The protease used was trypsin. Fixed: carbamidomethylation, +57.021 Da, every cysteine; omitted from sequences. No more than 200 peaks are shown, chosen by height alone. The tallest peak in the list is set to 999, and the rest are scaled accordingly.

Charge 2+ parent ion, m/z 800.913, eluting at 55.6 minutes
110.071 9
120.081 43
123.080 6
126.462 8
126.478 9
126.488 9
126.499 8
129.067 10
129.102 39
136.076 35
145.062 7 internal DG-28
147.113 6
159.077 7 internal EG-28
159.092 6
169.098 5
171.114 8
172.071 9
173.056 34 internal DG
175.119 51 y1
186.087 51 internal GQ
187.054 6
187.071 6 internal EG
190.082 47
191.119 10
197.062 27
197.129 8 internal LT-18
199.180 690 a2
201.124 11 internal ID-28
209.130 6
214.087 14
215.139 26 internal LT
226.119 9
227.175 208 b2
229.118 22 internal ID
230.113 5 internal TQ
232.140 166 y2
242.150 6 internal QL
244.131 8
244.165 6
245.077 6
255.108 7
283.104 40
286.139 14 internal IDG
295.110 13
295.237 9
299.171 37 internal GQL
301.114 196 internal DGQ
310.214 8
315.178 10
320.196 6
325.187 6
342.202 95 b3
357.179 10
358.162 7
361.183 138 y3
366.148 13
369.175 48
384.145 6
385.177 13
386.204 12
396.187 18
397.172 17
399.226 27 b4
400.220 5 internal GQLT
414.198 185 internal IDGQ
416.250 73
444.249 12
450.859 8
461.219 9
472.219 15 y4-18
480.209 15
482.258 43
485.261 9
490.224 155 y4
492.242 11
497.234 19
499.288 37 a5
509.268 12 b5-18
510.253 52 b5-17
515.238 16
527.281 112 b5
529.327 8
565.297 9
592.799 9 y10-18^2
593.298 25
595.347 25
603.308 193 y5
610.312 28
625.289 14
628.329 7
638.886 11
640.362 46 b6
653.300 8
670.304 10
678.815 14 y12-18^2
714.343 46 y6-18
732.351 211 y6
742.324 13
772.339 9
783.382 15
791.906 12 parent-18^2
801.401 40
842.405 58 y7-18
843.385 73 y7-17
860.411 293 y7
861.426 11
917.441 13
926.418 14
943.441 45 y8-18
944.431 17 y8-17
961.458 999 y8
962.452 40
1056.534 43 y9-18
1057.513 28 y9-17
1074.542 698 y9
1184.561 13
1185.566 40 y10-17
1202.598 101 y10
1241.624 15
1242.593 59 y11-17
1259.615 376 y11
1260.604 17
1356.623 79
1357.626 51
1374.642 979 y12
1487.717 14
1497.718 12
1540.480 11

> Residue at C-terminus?
Arginine, R.

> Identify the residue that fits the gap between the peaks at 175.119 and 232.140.
Difference 57.021, in line with glycine (G) (residue mass 57.021).

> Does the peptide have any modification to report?
None to report.

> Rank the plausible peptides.
LIDGQLTQELEEGR, probability 99%

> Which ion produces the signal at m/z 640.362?
Ion b6 is the peak at m/z 640.362: the first 6 residues (LIDGQL), charge 1+.

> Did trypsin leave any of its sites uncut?
No, none.

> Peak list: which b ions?
b2, b3, b4, b5 and b6.

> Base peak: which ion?
m/z: 961.458 | Ion: y8 | Description: the last 8 residues (TQELEEGR), charge 1+